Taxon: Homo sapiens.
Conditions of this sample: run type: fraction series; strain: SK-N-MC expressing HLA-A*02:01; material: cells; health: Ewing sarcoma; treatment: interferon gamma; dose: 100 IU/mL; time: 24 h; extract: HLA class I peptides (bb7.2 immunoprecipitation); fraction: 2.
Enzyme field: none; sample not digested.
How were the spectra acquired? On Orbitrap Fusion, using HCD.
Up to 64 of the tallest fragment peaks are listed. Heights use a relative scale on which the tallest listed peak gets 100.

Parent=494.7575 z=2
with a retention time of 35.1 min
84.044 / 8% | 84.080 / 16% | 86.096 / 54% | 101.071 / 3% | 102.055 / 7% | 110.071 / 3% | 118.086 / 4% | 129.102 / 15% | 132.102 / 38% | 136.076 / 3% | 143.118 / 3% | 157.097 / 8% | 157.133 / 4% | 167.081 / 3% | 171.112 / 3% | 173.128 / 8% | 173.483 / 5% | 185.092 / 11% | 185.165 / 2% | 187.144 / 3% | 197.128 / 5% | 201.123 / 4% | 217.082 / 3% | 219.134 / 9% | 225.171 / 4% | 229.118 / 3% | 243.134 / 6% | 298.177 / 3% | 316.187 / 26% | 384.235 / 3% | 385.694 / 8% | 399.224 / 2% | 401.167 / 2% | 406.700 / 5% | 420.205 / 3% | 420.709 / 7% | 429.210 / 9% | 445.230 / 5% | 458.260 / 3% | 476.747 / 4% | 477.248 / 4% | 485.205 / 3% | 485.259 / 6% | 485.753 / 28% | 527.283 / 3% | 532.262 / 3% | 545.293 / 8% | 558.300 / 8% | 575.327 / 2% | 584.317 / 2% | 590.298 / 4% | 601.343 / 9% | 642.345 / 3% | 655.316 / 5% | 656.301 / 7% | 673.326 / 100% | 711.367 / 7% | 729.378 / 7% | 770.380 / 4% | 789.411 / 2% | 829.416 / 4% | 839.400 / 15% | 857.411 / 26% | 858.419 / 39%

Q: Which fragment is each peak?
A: y1 +L 132.102 | y2 +S 219.134 | y3 +P 316.187 | b3 +RLN 384.235 | b5 +SS 558.300 | b6 +D 673.326 | b7 +P 770.380 | b7(2+) 385.694 | b8 +S 857.411 | b8(2+) 429.210 | y2-H2O 201.123 | y3-H2O 298.177 | b6-H2O 655.316 | b6-NH3 656.301 | b8-H2O 839.400 | b8-H2O(2+) 420.205 | a8 829.416 | precursor-H2O(2+) 485.753 | internal-PS-CO 157.097 | internal-PS-H2O 167.081 | internal-PS 185.092 | imm. L/I 86.096

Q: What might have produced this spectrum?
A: RLNSSDPSL, probability 99%
Another precursor seems to contribute: KISESPSEI (2+, m/z 495.26): y4 445.230 | b4 458.260 | y5 532.262 | b5 545.293 | b6 642.345 | b7 729.378 | b8 858.419